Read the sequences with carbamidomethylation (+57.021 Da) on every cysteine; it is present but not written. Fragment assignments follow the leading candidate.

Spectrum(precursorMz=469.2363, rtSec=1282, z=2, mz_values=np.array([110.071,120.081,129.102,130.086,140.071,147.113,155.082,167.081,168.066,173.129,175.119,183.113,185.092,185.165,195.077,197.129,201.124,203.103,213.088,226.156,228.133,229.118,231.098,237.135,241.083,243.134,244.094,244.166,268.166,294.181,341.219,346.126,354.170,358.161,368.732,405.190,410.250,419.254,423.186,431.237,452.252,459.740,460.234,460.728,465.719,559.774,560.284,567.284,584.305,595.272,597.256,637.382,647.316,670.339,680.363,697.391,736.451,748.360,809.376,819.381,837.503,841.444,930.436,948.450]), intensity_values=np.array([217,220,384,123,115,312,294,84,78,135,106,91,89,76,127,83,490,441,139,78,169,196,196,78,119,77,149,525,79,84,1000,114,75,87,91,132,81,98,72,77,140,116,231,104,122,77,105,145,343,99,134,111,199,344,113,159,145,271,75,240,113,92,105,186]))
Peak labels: 147.11 [y1 +K]; 244.17 [y2 +P]; 341.22 [y3 +P]; 584.31 [y5 +NE]; 697.39 [y6 +L]; 241.08 [b2 +(pyro)-QE]; 354.17 [b3 +L]; 597.26 [b5 +NE]; 129.10 [y1-H2O]; 130.09 [y1-NH3]; 226.16 [y2-H2O]; 452.25 [y4-H2O]; 567.28 [y5-NH3]; 680.36 [y6-NH3]; 213.09 [a2]; 460.23 [precursor-H2O 2+]; 460.73 [precursor-NH3 2+]
Likeliest peptide: (pyro)-QELNEPPK
ID confidence: 99%
Competing matches: -
PTMs: cyclisation to pyroglutamate on the N-terminus
Chemical formula: C41H64N10O15
Mass error: +3.0 ppm
Source protein: PDZ and LIM domain protein 1 (Pdlim1, O70400)
Position in protein: 202-209
Protein's organism: Mus musculus
Measured neutral mass: 936.458 Da
Order not fixed by the main ion series: Q1-E2, N4-E5
Probably co-isolated: TEDLEATSEHFK (3+), giving 231.10 [b2]; 294.18 [y2]; 346.13 [b3]; 560.28 [y4]; 647.32 [y5]; 748.36 [y6]; 948.45 [y8]

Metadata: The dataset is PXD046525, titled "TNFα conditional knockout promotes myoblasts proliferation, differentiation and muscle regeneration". Taxonomy: Mus musculus. Protease used: trypsin. Acquisition details: instrument Orbitrap Exploris 480, fragmentation HCD.